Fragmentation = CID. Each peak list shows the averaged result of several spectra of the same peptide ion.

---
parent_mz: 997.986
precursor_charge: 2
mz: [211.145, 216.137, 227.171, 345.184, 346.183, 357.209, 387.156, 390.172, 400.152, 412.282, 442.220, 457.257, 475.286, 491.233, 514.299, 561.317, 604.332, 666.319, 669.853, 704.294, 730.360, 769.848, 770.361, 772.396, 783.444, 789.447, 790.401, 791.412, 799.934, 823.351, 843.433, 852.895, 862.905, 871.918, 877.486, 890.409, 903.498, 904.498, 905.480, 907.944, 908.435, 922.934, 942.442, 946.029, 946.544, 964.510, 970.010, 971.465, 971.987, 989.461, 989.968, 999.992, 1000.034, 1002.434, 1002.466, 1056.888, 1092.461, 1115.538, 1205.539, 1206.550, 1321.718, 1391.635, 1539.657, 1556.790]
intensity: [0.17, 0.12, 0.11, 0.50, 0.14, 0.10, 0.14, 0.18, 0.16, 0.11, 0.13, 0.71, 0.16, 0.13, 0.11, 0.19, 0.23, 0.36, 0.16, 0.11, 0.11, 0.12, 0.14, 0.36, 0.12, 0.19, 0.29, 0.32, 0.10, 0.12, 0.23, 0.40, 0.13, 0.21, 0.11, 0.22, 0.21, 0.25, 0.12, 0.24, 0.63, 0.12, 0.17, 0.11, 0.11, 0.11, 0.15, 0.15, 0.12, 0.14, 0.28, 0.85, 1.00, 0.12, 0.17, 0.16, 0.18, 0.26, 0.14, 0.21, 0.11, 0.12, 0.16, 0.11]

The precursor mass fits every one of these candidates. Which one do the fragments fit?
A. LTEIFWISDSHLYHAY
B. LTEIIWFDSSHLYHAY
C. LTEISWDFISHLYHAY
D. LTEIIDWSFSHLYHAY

Answer: A (LTEIFWISDSHLYHAY). b and y ions with a match: 12 for A, 8 for B, 7 for C and 6 for D.

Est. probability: 0.99
Matched peaks: 390.172 is y3+, 666.319 is y5+, 890.409 is y7+, 1092.461 is y9+, 1205.539 is y10+, 1391.635 is y11+, 769.848 is y12++, 457.257 is b4+, 604.332 is b5+, 790.401 is b6+, 903.498 is b7+, 871.918 is b14++, 772.396 is b6-H2O+, 862.905 is b14-H2O++, 989.461 is precursor-NH3++, 770.361 is y12++ isotope, 989.968 is precursor-NH3++ isotope